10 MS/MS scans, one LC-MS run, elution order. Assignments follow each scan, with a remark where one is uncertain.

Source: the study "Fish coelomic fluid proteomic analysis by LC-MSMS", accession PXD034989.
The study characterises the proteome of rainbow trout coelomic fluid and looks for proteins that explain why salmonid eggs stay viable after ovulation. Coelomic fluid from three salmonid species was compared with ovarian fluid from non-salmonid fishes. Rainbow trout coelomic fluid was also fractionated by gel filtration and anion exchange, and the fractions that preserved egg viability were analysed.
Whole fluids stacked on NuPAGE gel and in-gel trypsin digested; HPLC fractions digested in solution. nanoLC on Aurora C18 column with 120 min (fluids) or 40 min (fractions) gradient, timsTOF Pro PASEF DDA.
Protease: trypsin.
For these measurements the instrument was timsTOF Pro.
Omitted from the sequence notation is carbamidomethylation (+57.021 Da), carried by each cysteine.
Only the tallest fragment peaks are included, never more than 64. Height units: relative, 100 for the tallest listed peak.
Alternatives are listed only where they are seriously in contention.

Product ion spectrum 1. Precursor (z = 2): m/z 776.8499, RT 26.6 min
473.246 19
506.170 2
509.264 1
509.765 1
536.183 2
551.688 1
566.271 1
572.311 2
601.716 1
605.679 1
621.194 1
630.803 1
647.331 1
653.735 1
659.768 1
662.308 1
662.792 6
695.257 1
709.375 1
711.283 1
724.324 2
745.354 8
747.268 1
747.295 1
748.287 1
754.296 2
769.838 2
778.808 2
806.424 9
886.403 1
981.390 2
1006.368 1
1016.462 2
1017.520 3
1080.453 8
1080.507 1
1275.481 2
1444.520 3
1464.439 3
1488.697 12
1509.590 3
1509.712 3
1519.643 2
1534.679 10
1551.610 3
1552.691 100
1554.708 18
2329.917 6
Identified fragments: 473.246 is y5; 572.311 is y6; 709.375 is y7; 806.424 is y8; 1017.520 is y10; 509.264 is y10²⁺; 662.792 is y12²⁺; 536.183 is b4; 981.390 is b8; 1080.453 is b9; 1016.462 is b9-CH4SO; 1552.691 is parent; 509.765 is y10²⁺ M+1
Candidate peptides:
1. DIM[+15.9949]CPNPHVPGGSR - 90%
Precursor error: -4.5 ppm
Bonds covered: 6 of 13
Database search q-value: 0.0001
Observed mass: 1551.685 Da
Stretches of unproven order: D1-I2, M3-C4, P5-N6, P10-R14

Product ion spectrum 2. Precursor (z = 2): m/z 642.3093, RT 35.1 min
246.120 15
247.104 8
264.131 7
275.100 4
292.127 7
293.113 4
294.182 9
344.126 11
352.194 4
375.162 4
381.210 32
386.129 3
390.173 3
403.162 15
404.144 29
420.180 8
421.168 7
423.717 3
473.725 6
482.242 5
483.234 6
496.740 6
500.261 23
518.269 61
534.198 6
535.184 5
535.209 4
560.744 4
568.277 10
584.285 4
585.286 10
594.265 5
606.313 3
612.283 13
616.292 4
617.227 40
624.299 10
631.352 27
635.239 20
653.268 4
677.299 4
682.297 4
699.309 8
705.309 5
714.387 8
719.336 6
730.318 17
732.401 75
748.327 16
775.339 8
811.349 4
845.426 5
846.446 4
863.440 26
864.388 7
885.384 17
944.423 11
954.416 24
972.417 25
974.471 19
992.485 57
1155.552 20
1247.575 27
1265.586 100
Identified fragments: 294.182 is y2; 381.210 is y3; 518.269 is y4; 631.352 is y5; 732.401 is y6; 863.440 is y7; 992.485 is y8; 496.740 is y8²⁺; 1155.552 is y9; 292.127 is b2; 421.168 is b3; 500.261 is y4-H2O; 714.387 is y6-H2O; 845.426 is y7-H2O; 423.717 is y7-NH3²⁺; 974.471 is y8-H2O; 275.100 is b2-NH3; 403.162 is b3-H2O; 404.144 is b3-NH3; 534.198 is b4-H2O; 535.184 is b4-NH3; 635.239 is b5-H2O; 748.327 is b6-H2O; 885.384 is b7-H2O; 972.417 is b8-H2O; 560.744 is b9-NH3²⁺; 264.131 is a2; 293.113 is int YE; 352.194 is int TIH; 483.234 is int MTIH
Candidate peptides:
1. QYEMTIHSFK - 99%
Precursor error: +1.9 ppm
Bonds covered: 8 of 9
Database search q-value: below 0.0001
Observed mass: 1282.604 Da
Stretches of unproven order: F9-K10

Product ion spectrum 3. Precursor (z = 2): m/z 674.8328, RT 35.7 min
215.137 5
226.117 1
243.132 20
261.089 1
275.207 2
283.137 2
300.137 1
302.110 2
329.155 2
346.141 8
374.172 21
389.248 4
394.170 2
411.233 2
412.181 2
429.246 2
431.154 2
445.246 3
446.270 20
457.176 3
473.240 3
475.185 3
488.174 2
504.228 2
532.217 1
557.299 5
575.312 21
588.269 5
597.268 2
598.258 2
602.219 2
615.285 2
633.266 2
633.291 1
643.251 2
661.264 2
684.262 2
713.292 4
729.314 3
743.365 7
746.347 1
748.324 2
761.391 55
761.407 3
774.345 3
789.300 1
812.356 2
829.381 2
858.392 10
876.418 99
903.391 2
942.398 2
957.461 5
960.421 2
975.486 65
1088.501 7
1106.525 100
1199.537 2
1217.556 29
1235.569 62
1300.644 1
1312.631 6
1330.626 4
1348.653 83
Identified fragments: 275.207 is y2; 389.248 is y3; 446.270 is y4; 575.312 is y5; 761.391 is y6; 876.418 is y7; 975.486 is y8; 1106.525 is y9; 1235.569 is y10; 243.132 is b2; 374.172 is b3; 473.240 is b4; 588.269 is b5; 774.345 is b6; 903.391 is b7; 429.246 is y4-NH3; 557.299 is y5-H2O; 1217.556 is y10-H2O; 942.398 is b8-H2O; 215.137 is a2; 445.246 is a4; 746.347 is a6; 1348.653 is parent; 261.089 is int EM; 302.110 is int DW; 346.141 is int MVD; 431.154 is int DWE; 475.185 is int EMVD; 488.174 is int DWEG; 532.217 is int MVDW
Candidate peptides:
1. IEMVDWEGNKK - 99%
Precursor error: +1.3 ppm
Bonds covered: 9 of 10
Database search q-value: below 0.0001
Observed mass: 1347.651 Da
Stretches of unproven order: none

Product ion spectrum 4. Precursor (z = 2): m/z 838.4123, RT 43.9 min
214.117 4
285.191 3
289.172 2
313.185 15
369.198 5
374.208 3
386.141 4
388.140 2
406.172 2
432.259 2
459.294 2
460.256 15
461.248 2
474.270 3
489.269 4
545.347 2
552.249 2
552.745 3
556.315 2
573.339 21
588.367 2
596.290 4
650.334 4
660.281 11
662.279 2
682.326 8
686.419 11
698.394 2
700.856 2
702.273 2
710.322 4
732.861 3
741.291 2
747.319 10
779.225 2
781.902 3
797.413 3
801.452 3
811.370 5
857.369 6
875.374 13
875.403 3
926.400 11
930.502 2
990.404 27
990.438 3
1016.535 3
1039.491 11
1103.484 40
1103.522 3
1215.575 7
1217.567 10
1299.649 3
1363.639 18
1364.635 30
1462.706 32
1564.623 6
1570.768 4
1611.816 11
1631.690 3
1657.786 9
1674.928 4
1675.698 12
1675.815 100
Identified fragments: 369.198 is y3; 660.281 is y6; 747.319 is y7; 875.374 is y8; 990.404 is y9; 1103.484 is y10; 552.249 is y10²⁺; 1363.639 is y12; 682.326 is y12²⁺; 1462.706 is y13; 214.117 is b2; 313.185 is b3; 460.256 is b4; 573.339 is b5; 686.419 is b6; 801.452 is b7; 1016.535 is b9; 596.290 is y6-CH4SO; 857.369 is y8-H2O; 926.400 is y9-CH4SO; 1039.491 is y10-CH4SO; 556.315 is b5-NH3; 285.191 is a3; 432.259 is a4; 545.347 is a5; 1675.815 is parent; 459.294 is int VVFI; 489.269 is int FIID; 1364.635 is y12 M+1
Candidate peptides:
1. NVVFIIDQSGSM[+15.9949]HGR - 99%
Precursor error: -2.8 ppm
Bonds covered: 9 of 14
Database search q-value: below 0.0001
Observed mass: 1674.810 Da
Stretches of unproven order: N1-V2, G10-M12, H13-R15

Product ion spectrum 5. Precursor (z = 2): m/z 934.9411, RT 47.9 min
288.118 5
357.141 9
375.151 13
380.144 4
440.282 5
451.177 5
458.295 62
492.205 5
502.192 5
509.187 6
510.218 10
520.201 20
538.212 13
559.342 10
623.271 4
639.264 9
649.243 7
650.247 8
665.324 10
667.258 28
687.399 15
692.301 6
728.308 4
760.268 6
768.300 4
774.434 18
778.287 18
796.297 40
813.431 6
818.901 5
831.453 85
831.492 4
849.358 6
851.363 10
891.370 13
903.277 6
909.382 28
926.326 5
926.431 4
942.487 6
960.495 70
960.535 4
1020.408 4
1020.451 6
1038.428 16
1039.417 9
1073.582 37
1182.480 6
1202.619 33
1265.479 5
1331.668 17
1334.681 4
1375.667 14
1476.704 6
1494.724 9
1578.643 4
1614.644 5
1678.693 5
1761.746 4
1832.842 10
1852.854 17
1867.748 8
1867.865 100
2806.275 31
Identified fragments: 458.295 is y4; 559.342 is y5; 687.399 is y6; 774.434 is y7; 831.453 is y8; 288.118 is b3; 375.151 is b4; 538.212 is b5; 667.258 is b6; 796.297 is b7; 909.382 is b8; 440.282 is y4-H2O; 942.487 is y9-NH3; 1476.704 is y13-NH3; 357.141 is b4-H2O; 520.201 is b5-H2O; 649.243 is b6-H2O; 778.287 is b7-H2O; 891.370 is b8-H2O; 1020.408 is b9-NH3; 510.218 is a5; 639.264 is a6; 768.300 is a7; 380.144 is int SYE; 451.177 is int ASYE; 509.187 is int SYEE; 650.247 is b6-H2O M+1
Candidate peptides:
1. TDASYEEIQGSQTPTLK picked at isotope +1 - 90%
Bonds covered: 11 of 16
Observed mass: 1867.868 Da (M+1 peak)
Stretches of unproven order: T1-A3, P14-K17

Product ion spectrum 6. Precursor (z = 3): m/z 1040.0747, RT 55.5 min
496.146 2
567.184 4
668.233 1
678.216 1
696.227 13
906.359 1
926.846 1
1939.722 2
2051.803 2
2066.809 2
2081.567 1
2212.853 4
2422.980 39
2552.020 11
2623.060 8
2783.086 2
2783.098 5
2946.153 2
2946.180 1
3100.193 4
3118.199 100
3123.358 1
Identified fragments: 926.846 is y16²⁺; 1939.722 is y17; 2212.853 is y19; 2422.980 is y21; 2552.020 is y22; 2623.060 is y23; 2783.098 is y24; 2946.153 is y25; 496.146 is b4; 567.184 is b5; 696.227 is b6; 906.359 is b8; 678.216 is b6-H2O; 668.233 is a6; 3118.199 is parent
Candidate peptides:
1. GDYCAEPICLSGCSEEHGFCEAPGQCK - 90%
Precursor error: -0.3 ppm
Bonds covered: 8 of 26
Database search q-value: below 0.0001
Observed mass: 3117.202 Da
Stretches of unproven order: G1-D2, P7-I8, C9-L10, G12-K27

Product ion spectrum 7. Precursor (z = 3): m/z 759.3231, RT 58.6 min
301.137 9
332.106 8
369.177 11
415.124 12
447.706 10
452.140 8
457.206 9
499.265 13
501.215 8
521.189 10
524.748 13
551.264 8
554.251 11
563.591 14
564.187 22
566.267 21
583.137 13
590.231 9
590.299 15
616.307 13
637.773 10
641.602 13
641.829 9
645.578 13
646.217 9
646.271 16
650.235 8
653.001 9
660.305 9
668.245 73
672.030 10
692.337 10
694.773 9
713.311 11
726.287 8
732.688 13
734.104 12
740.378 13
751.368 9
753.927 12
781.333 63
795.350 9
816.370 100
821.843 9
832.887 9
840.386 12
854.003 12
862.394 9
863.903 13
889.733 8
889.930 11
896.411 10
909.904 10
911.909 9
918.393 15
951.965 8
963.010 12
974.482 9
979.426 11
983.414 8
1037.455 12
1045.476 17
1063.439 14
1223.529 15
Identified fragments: 668.245 is y5; 781.333 is y6; 447.706 is y7²⁺; 499.265 is b4; 816.370 is b7; 979.426 is b8; 554.251 is b10²⁺; 564.187 is y4-NH3; 650.235 is y5-H2O
Candidate peptides:
1. KPCLEGMYGADCLLSCNCK - 90%
Precursor error: -3.9 ppm
Bonds covered: 7 of 18
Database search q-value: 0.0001
Observed mass: 2274.947 Da
Stretches of unproven order: K1-L4, E5-M7, G9-A10, D11-C12, S15-K19

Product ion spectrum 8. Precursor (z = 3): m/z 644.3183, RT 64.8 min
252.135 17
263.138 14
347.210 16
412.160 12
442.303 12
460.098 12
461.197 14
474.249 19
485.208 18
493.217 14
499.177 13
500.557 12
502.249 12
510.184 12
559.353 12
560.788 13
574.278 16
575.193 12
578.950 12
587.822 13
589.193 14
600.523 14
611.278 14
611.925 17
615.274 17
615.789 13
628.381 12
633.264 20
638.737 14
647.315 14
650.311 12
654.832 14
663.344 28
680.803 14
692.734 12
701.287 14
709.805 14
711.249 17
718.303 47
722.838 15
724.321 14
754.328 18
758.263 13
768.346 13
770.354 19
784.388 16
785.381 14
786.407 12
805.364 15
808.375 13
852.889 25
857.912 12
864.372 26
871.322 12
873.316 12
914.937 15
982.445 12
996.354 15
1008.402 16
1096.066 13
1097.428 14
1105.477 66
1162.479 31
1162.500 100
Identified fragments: 647.315 is y5; 864.372 is y7; 461.197 is y8²⁺; 1008.402 is y9; 1105.477 is y10; 1162.500 is y11; 718.303 is y13²⁺; 852.889 is y16²⁺; 709.805 is y13-NH3²⁺
Candidate peptides:
1. LIGIVSWGPSGCGHESFK - 90%
Precursor error: -4.0 ppm
Bonds covered: 8 of 17
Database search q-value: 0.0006
Observed mass: 1929.933 Da
Stretches of unproven order: G3-V5, S6-W7, C12-G13, H14-K18

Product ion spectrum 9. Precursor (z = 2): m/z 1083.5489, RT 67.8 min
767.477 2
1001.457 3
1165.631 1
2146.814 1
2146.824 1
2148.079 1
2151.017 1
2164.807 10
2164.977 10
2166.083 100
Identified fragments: 1001.457 is y9; 767.477 is b7; 1165.631 is b10; 2166.083 is parent
Candidate peptides:
1. LVAQNKLPWDGPDDMPLEK - 60%
Observed mass: 2165.083 Da

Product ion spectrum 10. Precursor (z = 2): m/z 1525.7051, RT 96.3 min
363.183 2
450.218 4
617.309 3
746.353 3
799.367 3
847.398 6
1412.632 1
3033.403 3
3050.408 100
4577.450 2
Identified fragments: 363.183 is y3; 450.218 is y4; 799.367 is y6; 1412.632 is y24²⁺; 617.309 is b5; 746.353 is b6; 847.398 is b7; 3050.408 is parent
Candidate peptides:
1. LLQMMETPSPFSVSVFNDEVYWSDTK - 90%
Precursor error: -4.3 ppm
Bonds covered: 7 of 25
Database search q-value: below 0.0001
Observed mass: 3049.396 Da
Stretches of unproven order: Q3-M5, P8-V20, Y21-W22, D24-K26